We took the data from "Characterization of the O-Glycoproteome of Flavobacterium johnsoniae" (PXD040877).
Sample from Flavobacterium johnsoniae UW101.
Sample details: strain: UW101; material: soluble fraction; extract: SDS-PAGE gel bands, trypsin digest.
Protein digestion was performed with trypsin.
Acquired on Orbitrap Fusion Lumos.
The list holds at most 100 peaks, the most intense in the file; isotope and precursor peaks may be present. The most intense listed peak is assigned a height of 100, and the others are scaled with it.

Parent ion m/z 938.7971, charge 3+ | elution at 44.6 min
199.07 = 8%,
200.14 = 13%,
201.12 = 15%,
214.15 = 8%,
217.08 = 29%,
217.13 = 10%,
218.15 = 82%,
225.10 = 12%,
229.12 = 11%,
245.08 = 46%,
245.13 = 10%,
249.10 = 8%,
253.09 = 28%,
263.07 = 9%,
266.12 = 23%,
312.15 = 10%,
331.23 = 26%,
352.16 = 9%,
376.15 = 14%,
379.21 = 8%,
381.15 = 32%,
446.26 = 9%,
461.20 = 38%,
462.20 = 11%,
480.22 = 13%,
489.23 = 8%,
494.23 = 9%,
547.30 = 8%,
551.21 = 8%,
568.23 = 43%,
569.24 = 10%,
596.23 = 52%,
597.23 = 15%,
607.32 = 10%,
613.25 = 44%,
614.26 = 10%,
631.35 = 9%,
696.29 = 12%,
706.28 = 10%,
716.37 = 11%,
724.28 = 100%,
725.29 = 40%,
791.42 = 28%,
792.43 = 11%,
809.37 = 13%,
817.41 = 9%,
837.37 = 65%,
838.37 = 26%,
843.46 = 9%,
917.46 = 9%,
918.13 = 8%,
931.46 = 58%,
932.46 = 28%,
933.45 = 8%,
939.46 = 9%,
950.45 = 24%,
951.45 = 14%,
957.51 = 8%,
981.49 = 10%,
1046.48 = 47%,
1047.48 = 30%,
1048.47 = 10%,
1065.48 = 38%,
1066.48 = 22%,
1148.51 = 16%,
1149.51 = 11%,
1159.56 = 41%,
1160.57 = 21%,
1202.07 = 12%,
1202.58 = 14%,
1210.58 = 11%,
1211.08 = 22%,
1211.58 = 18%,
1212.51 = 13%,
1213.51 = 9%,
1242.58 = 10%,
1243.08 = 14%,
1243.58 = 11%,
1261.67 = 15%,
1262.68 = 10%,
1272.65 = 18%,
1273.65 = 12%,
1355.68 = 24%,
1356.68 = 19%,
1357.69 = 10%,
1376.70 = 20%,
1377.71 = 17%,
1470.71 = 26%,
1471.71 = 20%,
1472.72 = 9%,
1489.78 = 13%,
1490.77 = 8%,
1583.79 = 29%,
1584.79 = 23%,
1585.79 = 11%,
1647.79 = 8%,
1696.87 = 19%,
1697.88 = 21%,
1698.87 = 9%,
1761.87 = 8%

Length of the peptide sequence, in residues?
24 residues long.

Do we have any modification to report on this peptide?
Yes, the peptide has oxidation on M10.

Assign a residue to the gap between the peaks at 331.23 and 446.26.
For a gap of 115.03, the match is aspartate (D), with residue mass 115.03.

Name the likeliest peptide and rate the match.
1. DEVDHQILDM(ox)LIDNTRVPFTDIAK (confidence 0.99)

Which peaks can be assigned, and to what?
218.15 y2; 331.23 y3; 446.26 y4; 547.30 y5; 791.42 y7; 1261.67 y11; 631.35 y11++; 1376.70 y12; 1489.78 y13; 245.08 b2; 596.23 b5; 724.28 b6; 837.37 b7; 950.45 b8; 1065.48 b9; 1212.51 b10; 1242.58 b21++; 200.14 y2-H2O; 201.12 y2-NH3; 706.28 b6-H2O; 1148.51 b10-CH4SO; 217.08 a2; 568.23 a5; 696.29 a6; 809.37 a7; 917.46 p-CH4SO+++; 217.13 internal-PF-CO; 225.10 internal-DH-CO; 229.12 internal-EV; 245.13 internal-PF; 253.09 internal-DH; 263.07 internal-DM(ox); 266.12 internal-HQ; 352.16 internal-VDH; 376.15 internal-LDM(ox); 379.21 internal-HQI; 381.15 internal-DHQ; 461.20 internal-PFTD; 480.22 internal-VDHQ; 489.23 internal-ILDM(ox); 494.23 internal-DHQI; 462.20 internal-PFTD 13C; 569.24 a5 13C; 597.23 b5 13C; 725.29 b6 13C; 792.43 y7 13C; 838.37 b7 13C; 951.45 b8 13C; 1066.48 b9 13C; 1149.51 b10-CH4SO 13C; 1213.51 b10 13C; 1243.08 b21++ 13C; 1243.58 b21++ 13C2; 1262.68 y11 13C; 1377.71 y12 13C; 1490.77 y13 13C